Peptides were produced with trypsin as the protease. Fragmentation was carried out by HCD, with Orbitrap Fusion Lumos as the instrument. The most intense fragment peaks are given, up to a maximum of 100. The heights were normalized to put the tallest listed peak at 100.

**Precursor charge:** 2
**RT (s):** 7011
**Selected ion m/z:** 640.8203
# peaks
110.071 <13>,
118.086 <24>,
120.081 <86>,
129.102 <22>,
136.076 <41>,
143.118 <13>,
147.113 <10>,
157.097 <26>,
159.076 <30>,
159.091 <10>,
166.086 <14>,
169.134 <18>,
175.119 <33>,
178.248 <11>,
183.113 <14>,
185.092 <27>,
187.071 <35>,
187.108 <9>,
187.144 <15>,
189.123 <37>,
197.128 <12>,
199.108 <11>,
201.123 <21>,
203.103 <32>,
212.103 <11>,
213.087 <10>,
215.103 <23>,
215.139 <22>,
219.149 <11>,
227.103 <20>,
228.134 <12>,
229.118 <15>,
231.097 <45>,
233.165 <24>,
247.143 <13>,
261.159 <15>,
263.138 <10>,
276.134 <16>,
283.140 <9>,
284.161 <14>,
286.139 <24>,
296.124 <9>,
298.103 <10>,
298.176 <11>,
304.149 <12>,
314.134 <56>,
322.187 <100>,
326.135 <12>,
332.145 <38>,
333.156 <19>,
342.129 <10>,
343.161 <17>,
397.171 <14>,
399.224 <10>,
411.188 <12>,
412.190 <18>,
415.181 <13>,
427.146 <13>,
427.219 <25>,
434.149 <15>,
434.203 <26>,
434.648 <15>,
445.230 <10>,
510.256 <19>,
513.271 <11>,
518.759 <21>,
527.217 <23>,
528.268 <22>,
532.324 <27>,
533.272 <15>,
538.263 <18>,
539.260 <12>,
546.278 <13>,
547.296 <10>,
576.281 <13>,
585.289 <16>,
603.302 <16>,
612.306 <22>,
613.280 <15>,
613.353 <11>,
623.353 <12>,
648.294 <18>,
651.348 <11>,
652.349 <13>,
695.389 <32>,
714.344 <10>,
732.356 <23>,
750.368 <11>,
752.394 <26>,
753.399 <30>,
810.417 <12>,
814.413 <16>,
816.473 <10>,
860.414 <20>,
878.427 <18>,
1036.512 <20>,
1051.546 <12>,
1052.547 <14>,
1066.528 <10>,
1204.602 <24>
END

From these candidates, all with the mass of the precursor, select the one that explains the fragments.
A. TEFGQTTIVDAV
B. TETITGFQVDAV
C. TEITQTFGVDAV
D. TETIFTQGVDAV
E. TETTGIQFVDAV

It's B: TETITGFQVDAV. Matching b and y ions: 5 for A, 10 for B, 6 for C, 7 for D and 7 for E.

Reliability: secure, 99%
Identified fragments:
m/z 118.09: y1+
m/z 120.08: imm. F
m/z 189.12: y2+
m/z 203.10: a2+
m/z 213.09: b2-H2O+
m/z 231.10: b2+
m/z 286.14: y3-H2O+
m/z 304.15: y3+
m/z 314.13: b3-H2O+
m/z 332.15: b3+
m/z 333.16: internal GFQ
m/z 343.16: internal QVD
m/z 427.22: b4-H2O+
m/z 434.20: internal TGFQ
m/z 445.23: b4+
m/z 513.27: y5-H2O+
m/z 528.27: b5-H2O+
m/z 546.28: b5+
m/z 585.29: b6-H2O+
m/z 603.30: b6+
m/z 732.36: b7-H2O+
m/z 750.37: b7+
m/z 860.41: b8-H2O+
m/z 878.43: b8+